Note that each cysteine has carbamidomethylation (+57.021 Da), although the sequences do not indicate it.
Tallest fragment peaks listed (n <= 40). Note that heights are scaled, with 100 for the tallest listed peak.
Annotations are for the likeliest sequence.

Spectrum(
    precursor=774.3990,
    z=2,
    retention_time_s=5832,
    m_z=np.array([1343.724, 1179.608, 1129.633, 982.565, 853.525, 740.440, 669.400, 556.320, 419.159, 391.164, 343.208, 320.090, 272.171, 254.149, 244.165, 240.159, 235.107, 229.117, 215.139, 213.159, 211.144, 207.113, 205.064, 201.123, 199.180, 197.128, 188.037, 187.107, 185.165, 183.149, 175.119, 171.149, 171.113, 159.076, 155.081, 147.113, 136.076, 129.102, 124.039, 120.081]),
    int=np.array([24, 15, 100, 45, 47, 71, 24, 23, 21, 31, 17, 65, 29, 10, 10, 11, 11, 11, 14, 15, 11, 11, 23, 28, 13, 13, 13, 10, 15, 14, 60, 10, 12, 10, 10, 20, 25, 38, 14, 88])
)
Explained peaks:
m/z 175.119: y(1)+
m/z 272.171: y(2)+
m/z 343.208: y(3)+
m/z 556.320: y(5)+
m/z 669.400: y(6)+
m/z 740.440: y(7)+
m/z 853.525: y(8)+
m/z 982.565: y(9)+
m/z 1129.633: y(10)+
m/z 1343.724: y(12)+
m/z 205.064: b(2)+
m/z 320.090: b(3)+
m/z 419.159: b(4)+
m/z 391.164: a(4)+
m/z 171.113: internal-VA
m/z 120.081: F immonium
Leading candidate: GM[+15.9949]DVFEIAINVAPR
Conf.: almost certain
Molecular formula: C68H110N18O21S
Error: +1.3 ppm
Matched intensity: 66%
Backbone bonds with an ion: 11 of 13
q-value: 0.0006
Protein: Inter-alpha-trypsin inhibitor heavy chain H4 (ITIH4, A0A2B4SDJ3)
Position in protein: 160-173
Stretches of unproven order: G1-M2, N10-V11

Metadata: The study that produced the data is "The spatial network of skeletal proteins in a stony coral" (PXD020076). The sample analysed here came from Stylophora pistillata. Sample details: material: skeleton (cleaned skeletal powder); treatment: BS3 cross-linking; extract: EDTA-insoluble skeletal organic matrix. Enzyme: trypsin. Which instrument? Q Exactive HF.